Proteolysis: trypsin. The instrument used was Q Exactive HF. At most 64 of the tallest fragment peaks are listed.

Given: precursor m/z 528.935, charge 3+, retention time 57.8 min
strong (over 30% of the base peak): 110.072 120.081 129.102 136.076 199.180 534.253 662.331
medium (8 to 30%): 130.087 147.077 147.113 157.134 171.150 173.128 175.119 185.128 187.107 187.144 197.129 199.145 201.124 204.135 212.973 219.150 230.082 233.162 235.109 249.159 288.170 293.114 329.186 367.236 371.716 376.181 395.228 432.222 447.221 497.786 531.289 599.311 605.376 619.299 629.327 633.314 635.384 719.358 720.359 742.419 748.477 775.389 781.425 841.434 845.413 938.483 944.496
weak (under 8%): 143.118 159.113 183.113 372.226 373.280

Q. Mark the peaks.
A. imm F (120.081) | y1-H2O (129.102) | y1-NH3 (130.087) | imm Y (136.076) | y1 (147.113) | a2 (171.150) | y2-NH3 (187.107) | b2 (199.145) | y2 (204.135) | y4 (376.181) | y5 (447.221) | y6 (534.253) | y7 (633.314) | y8 (720.359)

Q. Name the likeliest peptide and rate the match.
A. {"VVYEAGVFSVSAGDGK": 0.99}